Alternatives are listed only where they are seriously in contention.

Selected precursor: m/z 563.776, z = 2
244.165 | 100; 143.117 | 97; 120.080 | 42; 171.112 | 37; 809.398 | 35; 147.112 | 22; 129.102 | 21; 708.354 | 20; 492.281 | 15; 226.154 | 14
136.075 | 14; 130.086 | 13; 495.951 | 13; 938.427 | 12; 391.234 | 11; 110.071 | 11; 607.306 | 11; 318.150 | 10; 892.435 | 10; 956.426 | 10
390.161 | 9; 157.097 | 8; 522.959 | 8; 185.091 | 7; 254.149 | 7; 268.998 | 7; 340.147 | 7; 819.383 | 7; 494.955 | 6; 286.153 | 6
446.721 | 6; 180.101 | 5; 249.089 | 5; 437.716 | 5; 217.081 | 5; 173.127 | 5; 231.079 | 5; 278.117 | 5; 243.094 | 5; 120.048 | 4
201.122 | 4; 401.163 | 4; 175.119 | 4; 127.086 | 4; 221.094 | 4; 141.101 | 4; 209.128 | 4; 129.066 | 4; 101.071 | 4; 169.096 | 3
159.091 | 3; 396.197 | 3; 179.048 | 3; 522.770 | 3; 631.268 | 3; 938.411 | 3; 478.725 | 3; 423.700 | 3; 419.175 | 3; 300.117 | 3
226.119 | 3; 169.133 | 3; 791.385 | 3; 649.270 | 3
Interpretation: GIM[+15.9949]TTDTFPK
Match confidence: near certain, 99%
Also possible: nothing close
Formula: C49H79N11O17S
Theoretical neutral mass: 1125.5376 Da
Bond coverage: 8 of 9
Source protein: Arginine biosynthesis bifunctional protein ArgJ, mitochondrial (DASC09_041300, A0AAV5QPF2)
Location: 169-178
Neutral mass: 1125.537 Da
Order taken from the database: G1-I2
Peak annotations: 244.165 y2, 143.117 a2, 120.080 imm(F), 171.112 b2, 809.398 y7, 147.112 y1, 129.102 y1-H2O, 708.354 y6, 492.281 y4, 226.154 y2-H2O, 130.086 y1-NH3, 938.427 y8-H2O, 391.234 y3, 607.306 y5, 318.150 b3, 892.435 y8-CH4SO, 956.426 y8, 254.149 b3-CH4SO, 819.383 b8-CH4SO, 446.721 y8-CH4SO(2+), 249.089 int. M[+15.9949]T, 217.081 int. TD, 231.079 int. M[+15.9949]T-H2O, 221.094 int. M[+15.9949]T-CO, 396.197 y7-H2O(2+), 478.725 y8(2+), 419.175 int. TTDT, 791.385 y7-H2O

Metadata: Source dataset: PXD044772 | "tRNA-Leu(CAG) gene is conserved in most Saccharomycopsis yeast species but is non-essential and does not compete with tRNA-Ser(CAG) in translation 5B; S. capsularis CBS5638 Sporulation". Sample: Saccharomycopsis capsularis. Enzyme: trypsin. Acquisition was done on Q Exactive. Multiply charged fragments may be listed at their singly charged m/z, since the data were charge-deconvoluted.